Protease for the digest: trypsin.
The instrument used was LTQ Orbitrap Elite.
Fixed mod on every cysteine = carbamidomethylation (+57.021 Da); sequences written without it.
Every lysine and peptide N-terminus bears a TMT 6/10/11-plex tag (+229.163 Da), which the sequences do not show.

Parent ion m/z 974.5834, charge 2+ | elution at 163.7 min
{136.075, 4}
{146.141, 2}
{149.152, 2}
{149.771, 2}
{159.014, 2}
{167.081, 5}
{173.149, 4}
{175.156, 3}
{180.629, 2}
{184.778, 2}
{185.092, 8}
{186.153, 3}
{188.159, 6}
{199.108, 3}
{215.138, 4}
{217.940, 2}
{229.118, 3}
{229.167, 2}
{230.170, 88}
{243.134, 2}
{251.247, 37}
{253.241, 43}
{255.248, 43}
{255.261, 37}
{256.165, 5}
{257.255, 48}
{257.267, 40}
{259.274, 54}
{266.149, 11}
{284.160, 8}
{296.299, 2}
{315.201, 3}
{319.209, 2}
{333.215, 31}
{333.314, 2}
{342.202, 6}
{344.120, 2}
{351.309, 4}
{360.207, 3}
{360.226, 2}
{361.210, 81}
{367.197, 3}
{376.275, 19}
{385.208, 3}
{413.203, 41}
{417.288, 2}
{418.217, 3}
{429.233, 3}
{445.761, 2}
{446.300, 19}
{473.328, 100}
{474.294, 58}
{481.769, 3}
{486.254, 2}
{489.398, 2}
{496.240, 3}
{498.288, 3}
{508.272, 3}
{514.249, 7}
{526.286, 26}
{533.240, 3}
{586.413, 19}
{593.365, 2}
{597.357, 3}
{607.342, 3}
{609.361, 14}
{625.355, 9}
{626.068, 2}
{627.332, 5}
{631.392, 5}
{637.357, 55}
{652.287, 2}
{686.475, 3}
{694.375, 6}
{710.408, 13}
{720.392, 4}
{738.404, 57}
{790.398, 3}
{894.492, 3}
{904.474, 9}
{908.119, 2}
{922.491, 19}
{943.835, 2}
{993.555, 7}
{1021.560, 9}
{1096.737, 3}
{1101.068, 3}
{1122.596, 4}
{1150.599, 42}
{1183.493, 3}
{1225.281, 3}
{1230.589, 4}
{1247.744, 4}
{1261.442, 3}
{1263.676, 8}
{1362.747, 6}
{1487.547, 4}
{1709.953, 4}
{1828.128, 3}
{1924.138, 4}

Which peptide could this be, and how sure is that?
MIYTPSVEIVIPK (99%)

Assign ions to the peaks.
473.328 [y2] | 230.170 [intact tag] | 361.210 [b1] | 474.294 [b2] | 738.404 [b4] | 637.357 [b3] | 1150.599 [b8] | 413.203 [int PSVE] | 333.215 [a1] | 526.286 [int PSVEI] | 586.413 [y3] | 922.491 [b6] | 446.300 [a2] | 376.275 [y1] | 609.361 [a3] | 710.408 [a4] | 266.149 [int PSV-H2O] | 1021.560 [b7] | 904.474 [b6-H2O] | 625.355 [int PSVEIV] | 284.160 [int PSV] | 185.092 [int PS] | 1263.676 [b9] | 1362.747 [b10] | 342.202 [int VEI] | 167.081 [int PS-H2O] | 215.138 [int EI-CO] | 136.075 [imm. Y] | 720.392 [b4-H2O] | 429.233 [int SVEI] | 385.208 [int TPSV] | 199.108 [int TP] | 229.118 [int VE] | 894.492 [a6] | 243.134 [int EI]

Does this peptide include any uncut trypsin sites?
None present.

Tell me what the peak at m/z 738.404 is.
m/z 738.404: b4, the first 4 residues (MIYT), charge 1+.

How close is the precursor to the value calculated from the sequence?
The theoretical value, m/z 974.5833, yields a relative error of +0.1 ppm.

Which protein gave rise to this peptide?
Vitellogenin domain-containing protein (MGAL_10B060088, A0A8B6F476), residues 990 to 1002 (shared; other genes: 2).